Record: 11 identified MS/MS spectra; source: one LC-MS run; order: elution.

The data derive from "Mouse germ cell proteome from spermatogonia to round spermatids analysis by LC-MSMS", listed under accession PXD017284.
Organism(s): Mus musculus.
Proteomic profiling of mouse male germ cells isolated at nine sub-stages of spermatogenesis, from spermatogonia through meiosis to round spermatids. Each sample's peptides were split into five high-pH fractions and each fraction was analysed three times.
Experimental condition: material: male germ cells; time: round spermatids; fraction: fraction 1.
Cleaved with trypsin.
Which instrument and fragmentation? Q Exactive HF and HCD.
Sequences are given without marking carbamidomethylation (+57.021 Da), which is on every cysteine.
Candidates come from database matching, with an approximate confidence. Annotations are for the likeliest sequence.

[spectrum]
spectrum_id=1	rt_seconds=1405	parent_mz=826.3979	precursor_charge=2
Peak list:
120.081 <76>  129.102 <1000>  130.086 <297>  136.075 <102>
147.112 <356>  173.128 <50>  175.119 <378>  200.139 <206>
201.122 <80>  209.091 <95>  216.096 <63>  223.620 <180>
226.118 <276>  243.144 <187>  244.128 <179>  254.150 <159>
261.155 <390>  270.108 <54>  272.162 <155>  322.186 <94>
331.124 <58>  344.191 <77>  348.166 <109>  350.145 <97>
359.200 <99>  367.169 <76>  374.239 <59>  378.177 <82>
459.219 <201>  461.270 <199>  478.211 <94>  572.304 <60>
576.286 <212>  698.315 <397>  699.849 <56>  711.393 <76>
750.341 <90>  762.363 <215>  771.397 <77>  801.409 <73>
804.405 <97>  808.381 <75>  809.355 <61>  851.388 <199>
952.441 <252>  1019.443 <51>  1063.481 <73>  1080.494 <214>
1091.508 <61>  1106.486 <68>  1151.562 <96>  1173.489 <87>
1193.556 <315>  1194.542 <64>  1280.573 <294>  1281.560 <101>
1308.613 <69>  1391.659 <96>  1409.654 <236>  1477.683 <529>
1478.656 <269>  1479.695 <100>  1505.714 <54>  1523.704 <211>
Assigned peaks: 129.102 = y(1)-H2O+ | 130.086 = y(1)-NH3+ | 147.112 = y(1)+ | 226.118 = b(2)-NH3+ | 243.144 = b(2)+ | 244.128 = y(2)-NH3+ | 261.155 = y(2)+ | 331.124 = int NTD | 344.191 = b(3)+ | 374.239 = y(3)+ | 459.219 = b(4)+ | 461.270 = y(4)+ | 572.304 = b(5)+ | 750.341 = y(6)+ | 762.363 = y(13)++ | 801.409 = b(7)+ | 851.388 = y(7)+ | 952.441 = y(8)+ | 1063.481 = y(9)-NH3+ | 1080.494 = y(9)+ | 1308.613 = y(11)+ | 1391.659 = b(12)+ | 1409.654 = y(12)+ | 1523.704 = y(13)+
Matches:
1. KNTDLQTTCESLNK (99%)
Modifications: only the fixed ones

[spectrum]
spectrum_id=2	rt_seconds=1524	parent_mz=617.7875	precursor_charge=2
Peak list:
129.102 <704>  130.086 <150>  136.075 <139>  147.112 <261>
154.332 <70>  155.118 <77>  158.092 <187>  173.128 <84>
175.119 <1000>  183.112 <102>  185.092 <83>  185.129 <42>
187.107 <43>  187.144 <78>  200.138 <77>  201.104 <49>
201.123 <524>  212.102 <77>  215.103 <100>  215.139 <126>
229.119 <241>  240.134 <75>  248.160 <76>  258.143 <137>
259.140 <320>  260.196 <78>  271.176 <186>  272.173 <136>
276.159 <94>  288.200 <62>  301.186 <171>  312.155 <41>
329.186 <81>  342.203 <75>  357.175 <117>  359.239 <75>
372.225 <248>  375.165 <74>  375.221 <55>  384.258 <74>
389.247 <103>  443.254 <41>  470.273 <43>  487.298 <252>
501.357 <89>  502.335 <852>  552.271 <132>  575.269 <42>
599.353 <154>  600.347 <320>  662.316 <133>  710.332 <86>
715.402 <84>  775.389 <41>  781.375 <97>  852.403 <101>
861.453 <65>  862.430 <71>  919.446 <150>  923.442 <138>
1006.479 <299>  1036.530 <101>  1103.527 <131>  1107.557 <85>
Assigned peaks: 158.092 = y(1)-NH3+ | 175.119 = y(1)+ | 201.104 = a(2)+ | 240.134 = int GSL-H2O | 258.143 = int GSL | 272.173 = y(2)+ | 552.271 = y(11)++ | 575.269 = y(5)+ | 662.316 = y(6)+ | 775.389 = y(7)+ | 862.430 = y(8)+ | 919.446 = y(9)+ | 1006.479 = y(10)+ | 1103.527 = y(11)+
Matches:
1. MPSGSLSESSPR (90%)
Modifications: none

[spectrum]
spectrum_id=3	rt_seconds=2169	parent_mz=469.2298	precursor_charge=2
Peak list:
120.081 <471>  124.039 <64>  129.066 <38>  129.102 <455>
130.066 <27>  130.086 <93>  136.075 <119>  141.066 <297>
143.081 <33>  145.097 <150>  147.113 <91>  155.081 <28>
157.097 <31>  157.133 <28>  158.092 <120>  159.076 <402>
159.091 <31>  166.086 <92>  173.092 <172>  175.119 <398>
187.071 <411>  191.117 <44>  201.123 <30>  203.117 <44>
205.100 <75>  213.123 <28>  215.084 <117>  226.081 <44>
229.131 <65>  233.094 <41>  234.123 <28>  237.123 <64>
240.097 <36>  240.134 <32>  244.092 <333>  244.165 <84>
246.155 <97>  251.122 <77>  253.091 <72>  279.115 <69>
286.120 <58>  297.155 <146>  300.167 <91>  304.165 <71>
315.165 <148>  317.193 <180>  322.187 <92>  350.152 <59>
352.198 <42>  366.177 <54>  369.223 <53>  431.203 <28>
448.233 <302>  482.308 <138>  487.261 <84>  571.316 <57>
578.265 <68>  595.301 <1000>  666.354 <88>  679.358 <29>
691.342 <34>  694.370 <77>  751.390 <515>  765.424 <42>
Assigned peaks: 120.081 = immonium F | 129.102 = int GV-CO | 143.081 = int AA | 157.097 = int GV | 158.092 = y(1)-NH3+ | 159.076 = a(2)+ | 175.119 = y(1)+ | 187.071 = b(2)+ | 226.081 = b(3)-H2O+ | 229.131 = y(2)-NH3+ | 244.092 = b(3)+ | 246.155 = y(2)+ | 251.122 = int FM-CO | 279.115 = int FM | 300.167 = y(3)-NH3+ | 304.165 = int GVF | 317.193 = y(3)+ | 350.152 = int FMA | 431.203 = y(4)-NH3+ | 448.233 = y(4)+ | 595.301 = y(5)+ | 694.370 = y(6)+ | 751.390 = y(7)+
Matches:
1. GEGVFMAAR (99%)
Modifications: none

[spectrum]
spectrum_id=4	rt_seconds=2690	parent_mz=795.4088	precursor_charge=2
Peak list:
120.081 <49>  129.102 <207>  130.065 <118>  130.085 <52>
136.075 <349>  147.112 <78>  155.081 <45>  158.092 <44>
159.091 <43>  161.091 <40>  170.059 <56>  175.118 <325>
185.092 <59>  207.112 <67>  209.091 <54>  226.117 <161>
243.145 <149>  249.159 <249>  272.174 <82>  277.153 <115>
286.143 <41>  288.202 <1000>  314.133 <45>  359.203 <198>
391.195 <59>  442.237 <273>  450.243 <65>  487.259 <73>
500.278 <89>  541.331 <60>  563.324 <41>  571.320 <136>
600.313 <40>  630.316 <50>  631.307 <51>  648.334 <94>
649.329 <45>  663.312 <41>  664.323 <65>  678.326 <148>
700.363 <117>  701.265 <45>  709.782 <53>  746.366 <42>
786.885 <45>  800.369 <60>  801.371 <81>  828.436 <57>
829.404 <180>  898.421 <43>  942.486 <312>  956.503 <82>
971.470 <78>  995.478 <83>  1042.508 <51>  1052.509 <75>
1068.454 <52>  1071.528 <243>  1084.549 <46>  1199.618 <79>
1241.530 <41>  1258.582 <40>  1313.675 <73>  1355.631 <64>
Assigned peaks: 136.075 = immonium Y | 158.092 = y(1)-NH3+ | 175.118 = y(1)+ | 243.145 = int NK | 249.159 = a(2)+ | 277.153 = b(2)+ | 288.202 = y(2)+ | 391.195 = b(3)+ | 500.278 = y(4)+ | 571.320 = y(5)+ | 600.313 = y(10)++ | 630.316 = b(5)-H2O+ | 631.307 = b(5)-NH3+ | 648.334 = b(5)+ | 700.363 = y(6)+ | 786.885 = parent-NH3++ | 829.404 = y(7)+ | 942.486 = y(8)+ | 1071.528 = y(9)+ | 1199.618 = y(10)+ | 1313.675 = y(11)+
Matches:
1. YLNKELEEAPDIR (99%)
Modifications: none

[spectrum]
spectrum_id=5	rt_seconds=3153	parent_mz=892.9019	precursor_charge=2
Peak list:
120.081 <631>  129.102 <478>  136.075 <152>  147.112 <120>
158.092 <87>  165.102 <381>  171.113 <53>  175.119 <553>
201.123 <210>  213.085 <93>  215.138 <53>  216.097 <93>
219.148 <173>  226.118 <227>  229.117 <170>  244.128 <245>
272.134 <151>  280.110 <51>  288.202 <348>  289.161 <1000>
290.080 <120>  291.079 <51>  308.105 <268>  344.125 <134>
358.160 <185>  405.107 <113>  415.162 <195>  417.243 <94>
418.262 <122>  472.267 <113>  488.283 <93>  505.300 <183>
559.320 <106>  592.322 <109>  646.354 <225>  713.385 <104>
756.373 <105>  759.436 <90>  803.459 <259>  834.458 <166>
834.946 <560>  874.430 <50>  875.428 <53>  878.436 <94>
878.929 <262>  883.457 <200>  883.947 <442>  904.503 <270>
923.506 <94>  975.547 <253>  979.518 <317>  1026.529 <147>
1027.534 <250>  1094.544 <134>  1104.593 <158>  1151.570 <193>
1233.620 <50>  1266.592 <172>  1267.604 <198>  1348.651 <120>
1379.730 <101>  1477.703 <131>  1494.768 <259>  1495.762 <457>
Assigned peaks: 120.081 = immonium F | 129.102 = y(1)-H2O+ | 147.112 = y(1)+ | 216.097 = int TGG | 280.110 = a(2)+ | 308.105 = b(2)+ | 405.107 = int CED | 418.262 = y(4)+ | 488.283 = y(11)++ | 505.300 = y(5)+ | 803.459 = y(9)+ | 904.503 = y(10)+ | 975.547 = y(11)+ | 1104.593 = y(12)+ | 1233.620 = y(13)+ | 1348.651 = y(14)+ | 1477.703 = y(15)+
Matches:
1. FCEDEEATGGALSGLTK (99%)
Modifications: only the fixed ones

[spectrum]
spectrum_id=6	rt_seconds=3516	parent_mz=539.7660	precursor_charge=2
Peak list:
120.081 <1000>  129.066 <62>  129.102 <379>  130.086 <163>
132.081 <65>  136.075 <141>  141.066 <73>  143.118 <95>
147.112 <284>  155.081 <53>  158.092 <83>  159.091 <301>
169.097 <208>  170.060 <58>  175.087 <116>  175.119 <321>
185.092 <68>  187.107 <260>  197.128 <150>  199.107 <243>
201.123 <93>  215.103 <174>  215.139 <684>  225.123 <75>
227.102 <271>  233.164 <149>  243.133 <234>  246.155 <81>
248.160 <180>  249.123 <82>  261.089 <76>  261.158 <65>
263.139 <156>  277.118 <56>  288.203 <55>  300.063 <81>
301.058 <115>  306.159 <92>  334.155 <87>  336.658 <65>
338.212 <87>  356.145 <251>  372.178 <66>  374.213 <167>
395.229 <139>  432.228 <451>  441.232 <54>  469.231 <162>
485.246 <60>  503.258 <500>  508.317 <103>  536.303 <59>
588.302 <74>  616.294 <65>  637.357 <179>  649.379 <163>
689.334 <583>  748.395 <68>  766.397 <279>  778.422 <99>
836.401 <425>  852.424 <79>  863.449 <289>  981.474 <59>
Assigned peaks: 120.081 = immonium F | 158.092 = y(1)-NH3+ | 159.091 = immonium W | 175.119 = y(1)+ | 215.139 = a(2)+ | 225.123 = b(2)-H2O+ | 243.133 = b(2)+ | 246.155 = y(2)+ | 336.658 = y(5)-NH3++ | 374.213 = y(3)+ | 485.246 = y(4)-H2O+ | 503.258 = y(4)+ | 689.334 = y(5)+ | 836.401 = y(6)+
Matches:
1. ELFWEQAR (99%)
Modifications: none

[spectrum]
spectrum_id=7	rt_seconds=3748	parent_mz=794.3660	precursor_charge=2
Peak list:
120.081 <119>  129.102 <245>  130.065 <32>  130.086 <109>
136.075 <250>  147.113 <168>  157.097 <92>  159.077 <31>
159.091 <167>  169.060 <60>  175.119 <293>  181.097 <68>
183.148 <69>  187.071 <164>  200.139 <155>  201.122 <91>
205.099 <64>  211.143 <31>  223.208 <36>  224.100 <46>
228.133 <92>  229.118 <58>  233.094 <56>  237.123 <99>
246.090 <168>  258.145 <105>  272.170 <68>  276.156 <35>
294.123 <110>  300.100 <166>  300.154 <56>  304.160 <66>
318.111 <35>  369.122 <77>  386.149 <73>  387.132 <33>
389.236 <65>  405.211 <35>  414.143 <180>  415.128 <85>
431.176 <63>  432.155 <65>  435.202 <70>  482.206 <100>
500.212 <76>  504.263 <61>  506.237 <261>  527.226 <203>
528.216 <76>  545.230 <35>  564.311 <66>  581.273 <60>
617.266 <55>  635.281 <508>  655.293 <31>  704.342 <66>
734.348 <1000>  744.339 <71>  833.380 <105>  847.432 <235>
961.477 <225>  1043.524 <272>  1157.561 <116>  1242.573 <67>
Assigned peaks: 129.102 = y(1)-H2O+ | 130.086 = y(1)-NH3+ | 147.113 = y(1)+ | 159.091 = immonium W | 181.097 = b(2)-CH4SO+ | 258.145 = y(2)-H2O+ | 276.156 = y(2)+ | 389.236 = y(3)+ | 431.176 = b(3)+ | 504.263 = y(4)+ | 704.342 = y(6)+ | 833.380 = y(7)+ | 1043.524 = y(9)+ | 1157.561 = y(10)+
Matches:
1. M(+15.99)PWNPIEAEDLEK (99%)
Modifications: oxidation on M1

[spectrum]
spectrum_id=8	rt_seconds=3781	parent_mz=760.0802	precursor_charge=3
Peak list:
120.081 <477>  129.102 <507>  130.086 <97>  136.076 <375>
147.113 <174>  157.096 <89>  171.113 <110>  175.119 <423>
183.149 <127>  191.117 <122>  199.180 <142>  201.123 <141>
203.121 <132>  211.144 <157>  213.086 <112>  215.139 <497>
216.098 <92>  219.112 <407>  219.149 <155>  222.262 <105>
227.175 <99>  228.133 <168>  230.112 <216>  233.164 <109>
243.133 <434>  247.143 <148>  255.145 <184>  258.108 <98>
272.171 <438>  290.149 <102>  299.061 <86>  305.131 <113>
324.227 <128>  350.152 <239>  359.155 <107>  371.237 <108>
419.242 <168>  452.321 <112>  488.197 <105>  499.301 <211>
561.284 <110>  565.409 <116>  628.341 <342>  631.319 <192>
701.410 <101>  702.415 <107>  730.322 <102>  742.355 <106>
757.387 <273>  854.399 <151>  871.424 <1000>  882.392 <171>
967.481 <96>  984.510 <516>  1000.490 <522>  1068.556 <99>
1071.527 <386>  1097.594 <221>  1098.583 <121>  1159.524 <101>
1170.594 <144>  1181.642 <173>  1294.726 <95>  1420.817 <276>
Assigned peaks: 175.119 = y(1)+ | 183.149 = int PL-CO | 199.180 = int LL-CO | 211.144 = int PL | 215.139 = a(2)+ | 227.175 = int LL | 228.133 = int IN | 230.112 = int TQ | 243.133 = b(2)+ | 255.145 = y(2)-NH3+ | 258.108 = int QE | 272.171 = y(2)+ | 324.227 = int PLL | 359.155 = int ETQ | 371.237 = y(3)+ | 452.321 = int KPLL | 488.197 = int ETQE | 499.301 = y(4)+ | 628.341 = y(5)+ | 730.322 = b(6)+ | 757.387 = y(6)+ | 854.399 = y(7)-NH3+ | 871.424 = y(7)+ | 967.481 = y(8)-NH3+ | 984.510 = y(8)+ | 1068.556 = b(9)+ | 1097.594 = y(9)+ | 1181.642 = b(10)+ | 1294.726 = b(11)+ | 1420.817 = y(12)+
Matches:
1. IETQEEKPLLLINEEQVPR (99%)
Modifications: none
Likely also present: FAMVAPDVQIEDGK (2+, m/z 760.37): 147.113 = y(1)+ | 219.112 = b(2)+ | 350.152 = b(3)+ | 561.284 = y(5)+ | 1000.490 = y(9)+ | 1071.527 = y(10)+ | 1170.594 = y(11)+

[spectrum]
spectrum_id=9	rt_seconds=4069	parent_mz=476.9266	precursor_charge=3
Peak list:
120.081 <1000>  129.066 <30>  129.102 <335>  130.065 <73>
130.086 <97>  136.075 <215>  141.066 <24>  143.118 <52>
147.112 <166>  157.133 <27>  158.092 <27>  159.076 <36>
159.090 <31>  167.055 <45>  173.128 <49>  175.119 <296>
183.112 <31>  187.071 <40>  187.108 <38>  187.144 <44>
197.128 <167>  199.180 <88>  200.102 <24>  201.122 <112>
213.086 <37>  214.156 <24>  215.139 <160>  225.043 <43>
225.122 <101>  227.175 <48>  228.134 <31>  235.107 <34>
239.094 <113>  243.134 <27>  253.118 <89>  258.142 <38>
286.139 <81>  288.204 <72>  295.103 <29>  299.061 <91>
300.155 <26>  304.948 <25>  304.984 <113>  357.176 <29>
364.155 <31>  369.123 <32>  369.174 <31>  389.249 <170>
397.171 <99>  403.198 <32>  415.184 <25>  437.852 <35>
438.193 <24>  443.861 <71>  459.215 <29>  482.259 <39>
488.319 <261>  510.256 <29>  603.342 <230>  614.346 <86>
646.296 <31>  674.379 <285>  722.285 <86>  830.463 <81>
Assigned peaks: 158.092 = y(1)-NH3+ | 175.119 = y(1)+ | 215.139 = a(2)+ | 225.122 = b(2)-H2O+ | 228.134 = int AGV | 243.134 = b(2)+ | 286.139 = int IGD | 288.204 = y(2)+ | 300.155 = b(3)+ | 357.176 = int GDIA | 389.249 = y(3)+ | 397.171 = b(4)-H2O+ | 415.184 = b(4)+ | 488.319 = y(4)+ | 510.256 = b(5)-H2O+ | 603.342 = y(5)+ | 674.379 = y(6)+ | 830.463 = y(8)+
Matches:
1. EIGDIAGVADVTIR (99%)
Modifications: none

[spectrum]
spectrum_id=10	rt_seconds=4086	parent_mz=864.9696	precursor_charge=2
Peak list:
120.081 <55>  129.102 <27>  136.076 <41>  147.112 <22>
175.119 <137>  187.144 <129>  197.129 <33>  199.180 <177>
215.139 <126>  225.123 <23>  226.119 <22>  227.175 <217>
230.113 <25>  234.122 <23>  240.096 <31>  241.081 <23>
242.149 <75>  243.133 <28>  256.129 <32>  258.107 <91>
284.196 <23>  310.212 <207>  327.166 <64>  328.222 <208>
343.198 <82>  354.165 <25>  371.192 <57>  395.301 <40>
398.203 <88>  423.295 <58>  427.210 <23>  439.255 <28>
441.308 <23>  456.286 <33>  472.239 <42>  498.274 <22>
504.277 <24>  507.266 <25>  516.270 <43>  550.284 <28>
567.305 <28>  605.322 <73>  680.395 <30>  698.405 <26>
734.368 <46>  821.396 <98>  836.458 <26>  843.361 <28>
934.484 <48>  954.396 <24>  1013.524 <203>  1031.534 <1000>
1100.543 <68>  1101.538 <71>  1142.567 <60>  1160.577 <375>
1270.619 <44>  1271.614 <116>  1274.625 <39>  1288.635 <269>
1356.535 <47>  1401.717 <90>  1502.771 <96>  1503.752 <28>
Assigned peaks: 175.119 = y(1)+ | 187.144 = int LT-CO | 197.129 = int LT-H2O | 199.180 = a(2)+ | 215.139 = int LT | 225.123 = int IE-H2O | 227.175 = b(2)+ | 230.113 = int QE-CO | 240.096 = int QE-H2O | 242.149 = int LQ | 243.133 = int IE | 258.107 = int QE | 310.212 = b(3)-H2O+ | 328.222 = b(3)+ | 343.198 = int TLQ | 371.192 = int LQE | 423.295 = b(4)-H2O+ | 441.308 = b(4)+ | 472.239 = int TLQE | 504.277 = y(4)+ | 507.266 = y(9)-H2O++ | 516.270 = y(9)++ | 605.322 = y(5)+ | 680.395 = b(6)-H2O+ | 698.405 = b(6)+ | 734.368 = y(6)+ | 821.396 = y(7)+ | 934.484 = y(8)+ | 1013.524 = y(9)-H2O+ | 1031.534 = y(9)+ | 1142.567 = y(10)-H2O+ | 1160.577 = y(10)+ | 1270.619 = y(11)-H2O+ | 1271.614 = y(11)-NH3+ | 1288.635 = y(11)+ | 1401.717 = y(12)+ | 1502.771 = y(13)+
Matches:
1. LLTLQEPLSETSIER (99%)
Modifications: none

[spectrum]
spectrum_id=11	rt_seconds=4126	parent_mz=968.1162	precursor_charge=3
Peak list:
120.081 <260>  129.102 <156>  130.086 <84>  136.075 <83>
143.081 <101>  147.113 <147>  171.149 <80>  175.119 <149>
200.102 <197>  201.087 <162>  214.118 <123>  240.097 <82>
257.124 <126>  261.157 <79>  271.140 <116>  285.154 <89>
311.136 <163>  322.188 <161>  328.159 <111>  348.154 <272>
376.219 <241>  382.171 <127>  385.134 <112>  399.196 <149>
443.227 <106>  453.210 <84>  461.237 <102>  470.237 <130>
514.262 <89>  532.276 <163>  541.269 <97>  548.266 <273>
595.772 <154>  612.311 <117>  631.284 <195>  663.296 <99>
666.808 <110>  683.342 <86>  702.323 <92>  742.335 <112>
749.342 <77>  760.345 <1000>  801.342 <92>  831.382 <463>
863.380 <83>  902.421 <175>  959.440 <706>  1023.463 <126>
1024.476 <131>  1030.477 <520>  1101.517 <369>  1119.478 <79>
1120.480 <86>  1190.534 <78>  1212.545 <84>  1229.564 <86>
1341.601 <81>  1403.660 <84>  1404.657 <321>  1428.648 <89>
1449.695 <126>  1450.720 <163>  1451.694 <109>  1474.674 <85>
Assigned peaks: 120.081 = immonium F | 129.102 = y(1)-H2O+ | 130.086 = y(1)-NH3+ | 143.081 = int AA | 147.113 = y(1)+ | 200.102 = int QA | 201.087 = b(2)+ | 214.118 = int AAA | 257.124 = int QQ | 261.157 = int FL | 271.140 = int QAA | 285.154 = int AAAA | 328.159 = int AQQ | 348.154 = b(3)+ | 376.219 = y(4)+ | 385.134 = int PDGD | 399.196 = int AAQQ | 443.227 = b(4)-H2O+ | 461.237 = b(4)+ | 514.262 = b(5)-H2O+ | 532.276 = b(5)+ | 548.266 = y(6)+ | 663.296 = y(7)+ | 742.335 = y(8)-H2O+ | 760.345 = y(8)+ | 831.382 = y(9)+ | 863.380 = b(8)+ | 902.421 = y(10)+ | 959.440 = y(11)+ | 1030.477 = y(12)+ | 1101.517 = y(13)+ | 1119.478 = b(11)+ | 1120.480 = b(11)+ isotope | 1190.534 = b(12)+ | 1212.545 = y(14)-NH3+ | 1229.564 = y(14)+ | 1403.660 = b(15)+ | 1428.648 = y(16)+ | 1474.674 = b(16)+
Matches:
1. EAFLASEDAGQAAAAAAQQAAGAAPDGDGATK (99%)
Modifications: none